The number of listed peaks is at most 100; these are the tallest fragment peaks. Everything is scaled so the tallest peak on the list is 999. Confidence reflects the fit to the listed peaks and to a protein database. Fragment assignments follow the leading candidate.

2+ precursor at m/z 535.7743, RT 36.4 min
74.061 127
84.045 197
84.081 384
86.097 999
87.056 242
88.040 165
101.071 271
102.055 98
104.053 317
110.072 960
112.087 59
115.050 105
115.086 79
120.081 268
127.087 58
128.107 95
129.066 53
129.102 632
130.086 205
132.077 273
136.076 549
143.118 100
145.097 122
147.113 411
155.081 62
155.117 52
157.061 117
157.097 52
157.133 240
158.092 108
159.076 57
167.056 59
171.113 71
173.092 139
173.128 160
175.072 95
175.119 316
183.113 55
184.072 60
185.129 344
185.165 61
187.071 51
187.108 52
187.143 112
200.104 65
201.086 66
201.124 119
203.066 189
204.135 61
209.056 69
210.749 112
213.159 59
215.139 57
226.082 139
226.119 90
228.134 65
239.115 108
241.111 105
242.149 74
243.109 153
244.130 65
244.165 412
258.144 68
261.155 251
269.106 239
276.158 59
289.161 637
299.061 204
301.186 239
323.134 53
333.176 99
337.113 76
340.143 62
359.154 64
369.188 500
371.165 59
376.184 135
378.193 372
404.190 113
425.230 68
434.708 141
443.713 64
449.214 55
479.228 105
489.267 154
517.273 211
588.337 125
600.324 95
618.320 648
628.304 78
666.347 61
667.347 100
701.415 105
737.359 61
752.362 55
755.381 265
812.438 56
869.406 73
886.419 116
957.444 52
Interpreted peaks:
175.12 y1
289.16 y3
404.19 y4
517.27 y5
618.32 y6
755.38 y7
378.19 y7(2+)
886.42 y8
443.71 y8(2+)
479.23 y9(2+)
185.13 b2
158.09 y1-17
369.19 y7-18(2+)
434.71 y8-18(2+)
157.13 a2
340.14 int(AMH)
74.06 imm(T)
86.10 imm(L/I)
88.04 imm(D)
104.05 imm(M)
110.07 imm(H)
112.09 imm(R-17)
Best match: IAMHTLDGGR (confidence 0.99)
Formula: C44H75N15O14S
Calculated monoisotopic mass: 1069.5339 Da
Mass error: +0.2 ppm
Intensity explained: 41%
Bonds covered: 8 of 9
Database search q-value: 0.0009
Residues the ladder does not order: none

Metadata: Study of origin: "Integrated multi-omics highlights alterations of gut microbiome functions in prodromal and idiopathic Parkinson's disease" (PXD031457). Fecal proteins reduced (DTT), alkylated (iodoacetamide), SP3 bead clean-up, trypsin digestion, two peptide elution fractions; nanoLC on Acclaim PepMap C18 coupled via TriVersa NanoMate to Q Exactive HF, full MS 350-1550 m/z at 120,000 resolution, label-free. Sample details: organism: human gut metagenome; material: feces. Digestion protease: trypsin. The instrument used was Q Exactive HF.